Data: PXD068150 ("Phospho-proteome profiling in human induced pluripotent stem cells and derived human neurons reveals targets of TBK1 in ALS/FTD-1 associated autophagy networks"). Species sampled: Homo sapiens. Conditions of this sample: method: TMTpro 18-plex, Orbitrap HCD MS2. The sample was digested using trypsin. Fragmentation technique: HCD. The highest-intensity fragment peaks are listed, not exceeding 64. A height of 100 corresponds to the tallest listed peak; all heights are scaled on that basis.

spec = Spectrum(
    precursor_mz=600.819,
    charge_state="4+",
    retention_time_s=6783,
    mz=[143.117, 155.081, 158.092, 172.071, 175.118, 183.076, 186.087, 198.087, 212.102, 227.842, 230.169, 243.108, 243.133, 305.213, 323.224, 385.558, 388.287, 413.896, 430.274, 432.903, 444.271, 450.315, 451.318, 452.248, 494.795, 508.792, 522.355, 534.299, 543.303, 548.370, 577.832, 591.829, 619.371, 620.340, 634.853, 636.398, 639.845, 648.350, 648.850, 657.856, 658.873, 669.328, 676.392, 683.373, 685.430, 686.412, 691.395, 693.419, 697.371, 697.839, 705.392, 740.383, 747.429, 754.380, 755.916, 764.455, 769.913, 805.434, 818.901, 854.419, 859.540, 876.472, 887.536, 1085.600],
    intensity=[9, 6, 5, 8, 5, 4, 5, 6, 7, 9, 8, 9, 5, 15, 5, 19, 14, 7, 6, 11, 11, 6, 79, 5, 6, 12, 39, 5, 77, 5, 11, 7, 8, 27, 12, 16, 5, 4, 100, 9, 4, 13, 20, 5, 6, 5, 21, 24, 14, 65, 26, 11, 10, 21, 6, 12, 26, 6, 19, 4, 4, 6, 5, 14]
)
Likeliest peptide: (tmtpro)-RAAVGQES(ph)PGGLEAGNAK(tmtpro)
Estimated confidence: 99%
Chemical formula: C86[13C]14H169N26[15N]4O35P; Calculated monoisotopic mass: 2399.2455 Da; Cleavages seen: 10 of 17; Protein match: Sister chromatid cohesion protein PDS5 homolog A (PDS5A, Q29RF7); Neutral mass: 2399.247 Da
Assigned peaks:
- 155.081: internal PG
- 158.092: internal GQ-CO
- 172.071: internal GN
- 186.087: internal GQ
- 212.102: internal PGG
- 243.108: internal AGN
- 243.133: internal LE
- 305.213: tag ion
- 444.271: b6^2
- 451.318: y1
- 508.792: b7^2
- 522.355: y2
- 543.303: b8-H3PO4^2
- 591.829: b9-H3PO4^2
- 619.371: y3-NH3
- 620.340: b10-H3PO4^2
- 636.398: y3
- 648.850: b11-H3PO4^2
- 669.328: b10^2
- 676.392: y4-NH3
- 685.430: b4-NH3
- 693.419: y4
- 697.839: b11^2
- 705.392: b12-H3PO4^2
- 747.429: y5-NH3
- 754.380: b12^2
- 764.455: y5
- 769.913: b13-H3PO4^2
- 805.434: b14-H3PO4^2
- 818.901: b13^2
- 854.419: b14^2
- 859.540: a6
- 876.472: y6-NH3
- 887.536: b6
- 1085.600: b8-H3PO4